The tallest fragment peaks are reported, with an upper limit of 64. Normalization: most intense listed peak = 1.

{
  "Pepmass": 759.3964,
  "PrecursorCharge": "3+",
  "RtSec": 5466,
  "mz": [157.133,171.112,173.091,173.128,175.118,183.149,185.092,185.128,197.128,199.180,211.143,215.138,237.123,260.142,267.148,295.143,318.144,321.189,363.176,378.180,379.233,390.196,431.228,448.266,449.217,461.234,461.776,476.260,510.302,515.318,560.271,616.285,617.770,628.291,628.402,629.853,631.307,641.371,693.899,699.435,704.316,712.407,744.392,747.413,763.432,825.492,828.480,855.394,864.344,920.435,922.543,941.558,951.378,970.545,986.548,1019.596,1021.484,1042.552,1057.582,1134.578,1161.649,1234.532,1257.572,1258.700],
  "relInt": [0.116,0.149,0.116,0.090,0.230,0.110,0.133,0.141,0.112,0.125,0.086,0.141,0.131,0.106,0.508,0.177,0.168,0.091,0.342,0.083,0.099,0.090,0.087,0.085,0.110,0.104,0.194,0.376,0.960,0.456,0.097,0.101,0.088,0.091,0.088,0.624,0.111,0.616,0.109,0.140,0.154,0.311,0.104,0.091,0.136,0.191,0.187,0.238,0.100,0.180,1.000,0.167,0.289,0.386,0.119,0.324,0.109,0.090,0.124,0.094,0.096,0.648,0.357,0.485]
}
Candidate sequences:
1. GLLC(+57.02)GEKPSEDAPPLAPQQLR 90%
Modified residues: carbamidomethylation on C4 | Bond coverage: 7 of 20 | Protein match: Exonuclease 3'-5' domain containing 3 (exd3, A0A671WCT5) | Location: 627-647 | Taxon: Sparus aurata | Measured neutral mass: 2275.167 Da | Stretches of unproven order: G1-L2, L3-A12, P17-L20
Explained peaks: b2 = 171.11 | y1 = 175.12 | y5²⁺ = 321.19 | internal APPL = 379.23 | y8²⁺ = 461.78 | y9²⁺ = 510.30 | y5 = 641.37 | y6 = 712.41 | y7 = 825.49 | y8 = 922.54 | y9 = 1019.60 | b12 = 1257.57
Apparently also in the isolation window: MKPGYLEALPGTLK (2+, m/z 759.42): b2 = 260.14 | y5 = 515.32 | y6 = 628.40 | y7 = 699.44 | y8 = 828.48 | y9 = 941.56 | y11 = 1161.65 | y12 = 1258.70

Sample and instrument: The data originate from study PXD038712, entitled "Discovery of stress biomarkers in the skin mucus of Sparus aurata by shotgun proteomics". Sample origin: Sparus aurata. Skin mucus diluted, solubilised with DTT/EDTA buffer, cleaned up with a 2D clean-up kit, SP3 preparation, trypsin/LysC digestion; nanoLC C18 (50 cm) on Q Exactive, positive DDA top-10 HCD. Recorded for this sample: material: skin mucus; treatment: hypoxia. Enzymatic digestion was performed using trypsin. The peptides were measured on Q Exactive.